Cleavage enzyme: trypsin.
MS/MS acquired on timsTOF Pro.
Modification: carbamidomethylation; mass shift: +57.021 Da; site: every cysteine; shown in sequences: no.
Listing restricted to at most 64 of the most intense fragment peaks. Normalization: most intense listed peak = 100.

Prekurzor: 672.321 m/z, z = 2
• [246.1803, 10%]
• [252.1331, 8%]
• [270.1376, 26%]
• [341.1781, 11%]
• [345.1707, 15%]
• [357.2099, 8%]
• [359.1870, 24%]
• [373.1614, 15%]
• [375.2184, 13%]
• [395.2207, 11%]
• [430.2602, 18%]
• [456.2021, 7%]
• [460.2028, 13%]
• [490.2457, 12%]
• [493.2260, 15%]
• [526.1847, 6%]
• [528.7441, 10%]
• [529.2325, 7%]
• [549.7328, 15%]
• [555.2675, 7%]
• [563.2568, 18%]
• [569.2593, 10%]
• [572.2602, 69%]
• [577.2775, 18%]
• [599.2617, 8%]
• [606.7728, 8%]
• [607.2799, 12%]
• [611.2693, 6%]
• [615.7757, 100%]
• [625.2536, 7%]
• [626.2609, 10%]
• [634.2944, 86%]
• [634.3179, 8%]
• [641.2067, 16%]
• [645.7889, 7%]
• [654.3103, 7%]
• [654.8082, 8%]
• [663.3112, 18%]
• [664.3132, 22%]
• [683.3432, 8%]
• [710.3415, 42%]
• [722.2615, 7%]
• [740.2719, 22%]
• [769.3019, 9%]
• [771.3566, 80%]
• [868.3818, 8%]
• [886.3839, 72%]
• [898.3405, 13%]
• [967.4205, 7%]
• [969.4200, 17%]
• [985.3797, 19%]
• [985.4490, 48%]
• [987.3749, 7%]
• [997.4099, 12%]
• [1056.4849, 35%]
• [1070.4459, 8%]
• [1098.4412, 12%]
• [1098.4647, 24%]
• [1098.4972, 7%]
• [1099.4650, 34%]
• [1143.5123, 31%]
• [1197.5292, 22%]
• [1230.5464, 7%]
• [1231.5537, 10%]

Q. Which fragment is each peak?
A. 615.7757 is y_12++, 634.2944 is y_6+, 771.3566 is y_7+, 886.3839 is y_8+, 572.2602 is y_11++, 985.4490 is y_9+, 710.3415 is b_7+, 1056.4849 is y_10+, 1143.5123 is y_11+, 270.1376 is b_3-H2O+, 359.1870 is b_4+, 1098.4647 is b_11+, 1197.5292 is b_12+, 663.3112 is precursor-H2O++, 563.2568 is y_11-H2O++, 577.2775 is y_5+, 969.4200 is b_10+, 345.1707 is int(SSAV), 493.2260 is y_9++, 549.7328 is b_11++, 375.2184 is y_3+, 490.2457 is y_4+, 607.2799 is y_12-H2O++ 13C, 341.1781 is b_4-H2O+, 246.1803 is y_2+, 528.7441 is y_10++, 1231.5537 is y_12+ 13C, 599.2617 is b_12++, 357.2099 is y_3-H2O+, 606.7728 is y_12-H2O++, 868.3818 is y_8-H2O+, 555.2675 is b_6-H2O+, 967.4205 is y_9-H2O+, 1230.5464 is y_12+

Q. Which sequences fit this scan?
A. LSSAVDHGSDEVK - near certain, 99%

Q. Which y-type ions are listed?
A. y2, y3, y4, y5, y6, y7, y8, y9, y10, y11 and y12.

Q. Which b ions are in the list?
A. b4, b7, b10, b11 and b12.

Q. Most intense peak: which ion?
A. m/z: 615.7757 | Ion: y_12++ | Description: the last 12 residues (SSAVDHGSDEVK), charge 2+

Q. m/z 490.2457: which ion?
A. The signal at m/z 490.2457 corresponds to y_4+, namely the last 4 residues (DEVK), charge 1+.